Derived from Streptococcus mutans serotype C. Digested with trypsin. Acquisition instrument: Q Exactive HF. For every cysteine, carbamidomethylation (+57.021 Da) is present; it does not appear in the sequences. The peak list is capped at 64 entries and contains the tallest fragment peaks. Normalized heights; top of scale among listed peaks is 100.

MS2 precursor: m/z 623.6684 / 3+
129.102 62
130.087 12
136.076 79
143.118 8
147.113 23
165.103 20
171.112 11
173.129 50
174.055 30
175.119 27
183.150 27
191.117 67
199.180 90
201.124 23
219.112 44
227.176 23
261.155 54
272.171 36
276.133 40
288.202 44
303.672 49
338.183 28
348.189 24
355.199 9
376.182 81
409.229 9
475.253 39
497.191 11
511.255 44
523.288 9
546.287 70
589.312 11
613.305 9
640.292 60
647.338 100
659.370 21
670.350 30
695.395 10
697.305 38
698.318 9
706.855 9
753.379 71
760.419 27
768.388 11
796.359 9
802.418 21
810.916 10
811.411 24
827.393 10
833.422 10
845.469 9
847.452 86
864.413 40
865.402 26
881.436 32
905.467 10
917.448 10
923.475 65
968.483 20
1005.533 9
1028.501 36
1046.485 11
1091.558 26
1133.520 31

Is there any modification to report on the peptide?
Negative.

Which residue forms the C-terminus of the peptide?
Lysine, written K.

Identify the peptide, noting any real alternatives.
LITVHMGNGVSLTAVDGGK - firm

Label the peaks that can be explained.
y1-H2O (129.102); y1-NH3 (130.087); y1 (147.113); a2 (199.180); b2 (227.176); y3 (261.155); int(TVH) (338.183); y4 (376.182); y5 (475.253); y6 (546.287); y7 (647.338); b6 (695.395); y8 (760.419); y9 (847.452); b9-H2O (905.467); b9 (923.475); b11-H2O (1091.558)
Looks chimeric with: AFFQIEYNSK [z=2] - b2 (219.112); y3 (348.189); y5 (640.292); y6 (753.379); y7 (881.436); y8 (1028.501)